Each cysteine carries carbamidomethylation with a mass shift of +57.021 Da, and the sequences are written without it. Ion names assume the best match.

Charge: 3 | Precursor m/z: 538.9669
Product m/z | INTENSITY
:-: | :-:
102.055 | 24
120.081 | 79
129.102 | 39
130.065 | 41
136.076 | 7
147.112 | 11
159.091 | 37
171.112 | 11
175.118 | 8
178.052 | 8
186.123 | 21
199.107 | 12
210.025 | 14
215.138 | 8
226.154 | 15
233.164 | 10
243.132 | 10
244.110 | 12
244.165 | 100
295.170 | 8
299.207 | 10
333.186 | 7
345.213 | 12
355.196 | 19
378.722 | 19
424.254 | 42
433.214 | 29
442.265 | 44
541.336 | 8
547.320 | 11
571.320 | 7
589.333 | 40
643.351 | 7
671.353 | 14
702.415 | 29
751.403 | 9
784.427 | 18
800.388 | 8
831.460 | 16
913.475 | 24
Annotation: 244.17: y2+, 120.08: immonium F, 442.27: y4+, 424.25: y4-H2O+, 589.33: y5+, 129.10: y1-H2O+, 159.09: immonium W, 702.42: y6+, 913.48: b8+, 102.06: immonium E, 186.12: int. GK, 784.43: b7+, 831.46: y7+, 226.15: y2-H2O+, 244.11: int. GW, 345.21: y3+, 199.11: int. PT, 147.11: y1+, 171.11: b2+, 243.13: int. LE, 299.21: b3+, 751.40: y13++, 541.34: b5+, 295.17: y5++, 215.14: int. LE-CO, 571.32: y5-H2O+
Top hit: IGKLEGWELFPTPK
Confidence: 0.99
Elemental formula: C78H119N17O20; Calculated monoisotopic mass: 1613.8817 Da; Precursor error: -1.8 ppm; Intensity explained: 76%; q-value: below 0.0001; From protein: NADH dehydrogenase [ubiquinone] 1 alpha subcomplex subunit 11 (Ndufa11, Q9D8B4); Measured neutral mass: 1613.879 Da

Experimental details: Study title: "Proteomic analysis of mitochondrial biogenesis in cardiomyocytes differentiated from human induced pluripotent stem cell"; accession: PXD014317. Organisms in this study: Homo sapiens and Mus musculus. Conditions of this sample: material: heart; time: adult (90 days); extract: mitochondria-enriched protein extract. Proteolysis was carried out with trypsin. The mass spectrometer was Q Exactive.